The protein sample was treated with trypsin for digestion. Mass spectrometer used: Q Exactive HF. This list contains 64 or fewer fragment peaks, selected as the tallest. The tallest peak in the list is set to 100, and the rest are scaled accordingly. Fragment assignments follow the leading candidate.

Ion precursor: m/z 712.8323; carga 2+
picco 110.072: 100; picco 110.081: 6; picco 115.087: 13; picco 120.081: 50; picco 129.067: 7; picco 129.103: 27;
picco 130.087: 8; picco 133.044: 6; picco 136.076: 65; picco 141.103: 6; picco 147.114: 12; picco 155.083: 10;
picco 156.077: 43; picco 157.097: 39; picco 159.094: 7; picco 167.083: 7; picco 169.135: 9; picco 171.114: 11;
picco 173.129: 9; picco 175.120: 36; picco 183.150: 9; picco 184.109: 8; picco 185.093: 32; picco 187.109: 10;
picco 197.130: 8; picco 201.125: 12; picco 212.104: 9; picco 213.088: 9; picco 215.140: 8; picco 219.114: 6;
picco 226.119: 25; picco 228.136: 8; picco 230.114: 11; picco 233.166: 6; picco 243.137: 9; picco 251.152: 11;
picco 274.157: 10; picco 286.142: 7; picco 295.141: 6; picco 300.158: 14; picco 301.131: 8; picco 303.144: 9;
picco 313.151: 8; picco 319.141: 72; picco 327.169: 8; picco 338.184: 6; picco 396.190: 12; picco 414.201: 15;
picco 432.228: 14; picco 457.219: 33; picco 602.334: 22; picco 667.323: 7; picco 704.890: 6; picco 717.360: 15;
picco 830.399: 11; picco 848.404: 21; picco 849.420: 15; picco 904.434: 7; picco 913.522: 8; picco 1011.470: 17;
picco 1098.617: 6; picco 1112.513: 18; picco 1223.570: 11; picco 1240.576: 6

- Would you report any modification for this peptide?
  Negative.

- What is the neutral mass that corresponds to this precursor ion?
  1423.650 Da, where the mass equals 2 times (m/z − 1.00728).

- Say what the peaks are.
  [(319.141, "y2"), (432.228, "y3"), (602.334, "y5"), (717.360, "y6"), (848.404, "y7"), (1011.470, "y8"), (1112.513, "y9"), (1240.576, "y10"), (185.093, "b2"), (313.151, "b3"), (414.201, "b4"), (301.131, "y2-H2O"), (830.399, "y7-H2O"), (167.083, "b2-H2O"), (295.141, "b3-H2O"), (396.190, "b4-H2O"), (157.097, "a2"), (171.114, "GL internal"), (212.104, "QT-H2O internal"), (226.119, "PQ internal"), (230.114, "QT internal"), (251.152, "LH internal"), (286.142, "DGL internal"), (327.169, "PQT internal"), (110.072, "Imm-H"), (136.076, "Imm-Y")]

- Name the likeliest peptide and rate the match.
  SPQTYMDGLLHY
P(correct): 0.99
Next best: none in contention

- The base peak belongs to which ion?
  The peak at m/z 110.072 belongs to Imm-H, i.e. the immonium ion of histidine.

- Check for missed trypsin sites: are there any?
  Count: 0.

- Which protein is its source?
  Laminin subunit alpha-3 (LAMA3, Q16787), residues 2839 to 2850.